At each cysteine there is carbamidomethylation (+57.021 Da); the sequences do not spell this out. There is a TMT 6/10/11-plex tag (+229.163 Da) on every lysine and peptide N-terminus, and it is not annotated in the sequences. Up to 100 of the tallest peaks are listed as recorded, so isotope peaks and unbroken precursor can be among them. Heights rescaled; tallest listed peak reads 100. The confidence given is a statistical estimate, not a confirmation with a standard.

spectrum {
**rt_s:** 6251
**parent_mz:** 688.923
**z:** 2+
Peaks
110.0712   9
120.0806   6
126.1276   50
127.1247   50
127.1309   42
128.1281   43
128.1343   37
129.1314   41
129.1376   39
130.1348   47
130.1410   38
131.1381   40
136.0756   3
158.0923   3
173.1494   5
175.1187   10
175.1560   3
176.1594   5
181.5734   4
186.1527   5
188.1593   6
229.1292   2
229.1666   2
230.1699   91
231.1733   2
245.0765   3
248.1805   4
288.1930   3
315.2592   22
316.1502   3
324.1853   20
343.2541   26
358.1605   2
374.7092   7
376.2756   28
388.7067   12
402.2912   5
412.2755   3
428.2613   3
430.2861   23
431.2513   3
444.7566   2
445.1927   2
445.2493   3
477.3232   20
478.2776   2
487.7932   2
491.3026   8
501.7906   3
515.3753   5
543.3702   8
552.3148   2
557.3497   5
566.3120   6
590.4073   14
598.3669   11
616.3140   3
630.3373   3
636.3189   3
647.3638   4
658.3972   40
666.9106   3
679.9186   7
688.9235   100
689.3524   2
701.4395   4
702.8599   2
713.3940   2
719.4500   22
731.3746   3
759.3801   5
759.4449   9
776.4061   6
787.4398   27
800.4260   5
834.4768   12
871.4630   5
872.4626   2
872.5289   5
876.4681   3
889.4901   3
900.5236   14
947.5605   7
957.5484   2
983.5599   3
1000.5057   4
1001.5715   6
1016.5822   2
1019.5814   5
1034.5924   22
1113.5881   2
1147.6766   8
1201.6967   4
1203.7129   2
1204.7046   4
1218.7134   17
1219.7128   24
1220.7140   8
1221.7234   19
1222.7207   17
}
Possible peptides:
  LSLDELTK (0.99)
Calculated monoisotopic mass: 1375.8328 Da
Share of listed intensity explained: 75%
Cleavages seen: 7 of 7
Precursor neutral mass: 1375.831 Da
Order taken from the database: none
Marked peaks: 688.9235 prec^2, 230.1699 cleaved tag, 127.1247 reporter, 126.1276 reporter, 130.1348 reporter, 128.1281 reporter, 127.1309 reporter, 129.1314 reporter, 658.3972 b4, 131.1381 reporter, 129.1376 reporter, 130.1410 reporter, 128.1343 reporter, 376.2756 y1, 787.4398 b5, 343.2541 b1, 430.2861 b2, 315.2592 a1, 1034.5924 y7, 719.4500 y4, 477.3232 y2, 900.5236 b6, 590.4073 y3, 834.4768 y5, 759.4449 a5, 543.3702 b3, 947.5605 y6, 679.9186 prec-H2O^2, 1001.5715 b7, 402.2912 a2, 515.3753 a3, 872.5289 a6, 701.4395 y4-H2O, 983.5599 b7-H2O, 316.1502 SLD internal, 245.0765 DE internal, 412.2755 b2-H2O, 1016.5822 y7-H2O, 358.1605 LDE internal, 231.1733 cleaved tag iso1, 445.1927 SLDE internal

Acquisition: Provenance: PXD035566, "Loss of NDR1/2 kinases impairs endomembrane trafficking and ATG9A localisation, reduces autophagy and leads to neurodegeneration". Sample source (organism): Mus musculus. Sample conditions: strain: C57BL/6J background; material: hippocampus; time: postnatal day 20; extract: total proteome (phospho-enrichment flow-through), high-pH reversed-phase fraction; tmt mix: 5 control and 5 Ndr1/2 double knockout hippocampi; fraction: high-pH fraction 4. Cleavage enzyme: trypsin. Spectra were recorded on Orbitrap Eclipse using HCD fragmentation.